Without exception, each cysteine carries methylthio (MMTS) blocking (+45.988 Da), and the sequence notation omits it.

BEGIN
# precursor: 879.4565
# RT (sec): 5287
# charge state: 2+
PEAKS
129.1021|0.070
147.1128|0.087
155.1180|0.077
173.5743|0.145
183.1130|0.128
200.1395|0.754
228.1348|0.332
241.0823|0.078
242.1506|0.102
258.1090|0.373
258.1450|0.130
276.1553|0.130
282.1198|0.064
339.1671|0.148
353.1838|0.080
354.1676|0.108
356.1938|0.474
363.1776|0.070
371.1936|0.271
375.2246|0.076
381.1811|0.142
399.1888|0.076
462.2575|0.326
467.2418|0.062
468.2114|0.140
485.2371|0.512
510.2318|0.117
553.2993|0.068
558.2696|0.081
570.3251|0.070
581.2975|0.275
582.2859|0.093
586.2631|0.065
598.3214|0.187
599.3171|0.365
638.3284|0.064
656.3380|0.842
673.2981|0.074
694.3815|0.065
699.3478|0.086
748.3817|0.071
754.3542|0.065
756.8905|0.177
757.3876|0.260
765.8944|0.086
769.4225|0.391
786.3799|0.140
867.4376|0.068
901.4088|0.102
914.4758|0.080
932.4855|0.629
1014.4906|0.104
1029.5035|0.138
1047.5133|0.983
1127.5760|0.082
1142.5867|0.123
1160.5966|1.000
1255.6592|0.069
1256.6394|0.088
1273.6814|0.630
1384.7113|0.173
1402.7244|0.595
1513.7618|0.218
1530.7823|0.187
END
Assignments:
- y1 +K, 147.1128
- y2 +E, 276.1553
- y3 +V, 375.2246
- y4 +S, 462.2575
- y5 +H, 599.3171
- y6 +G, 656.3380
- y7 +I, 769.4225
- y8 +Y, 932.4855
- y9 +D, 1047.5133
- y10 +L, 1160.5966
- y11 +L, 1273.6814
- y12 +E, 1402.7244
- y13 +Q, 1530.7823
- y13 2+, 765.8944
- b2 +NL, 228.1348
- b3 +Q, 356.1938
- b4 +E, 485.2371
- b5 +L, 598.3214
- y1-H2O, 129.1021
- y2-H2O, 258.1450
- y5-NH3, 582.2859
- y6-H2O, 638.3284
- y8-H2O, 914.4758
- y9-H2O, 1029.5035
- y12-H2O, 1384.7113
- y13-NH3, 1513.7618
- y13-H2O 2+, 756.8905
- y13-NH3 2+, 757.3876
- b3-NH3, 339.1671
- b4-NH3, 468.2114
- b5-NH3, 581.2975
- b6-NH3, 694.3815
- a2, 200.1395
- a5, 570.3251
- internal-LQ, 242.1506
- internal-QE, 258.1090
- internal-GHS, 282.1198
- internal-LQE-H2O, 353.1838
- internal-LQE, 371.1936
Peptide matches:
#1 NLQELLDYIGHSVEK (0.65)
#2 NLQEILDYIGHSVEK (0.30)
Neutral mass: 1756.898 Da

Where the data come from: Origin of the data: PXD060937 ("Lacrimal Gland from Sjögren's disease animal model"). Sampled organism(s): Mus musculus. The study compares the lacrimal gland proteome of a mouse model of Sjögren's disease and aqueous-deficient dry eye with wild-type control mice. Lacrimal glands from 38-week-old male NOD-derived NOR/LtJ mice and age- and sex-matched BALB/c controls were analysed by label-free quantitative proteomics. The sample: material: lacrimal gland; strain: BALB/c; health: healthy control; time: 38 weeks of age; extract: urea lysate, S-Trap tryptic digest. Proteins were proteolysed with trypsin. Instrument: Orbitrap Fusion ETD; fragmentation: HCD.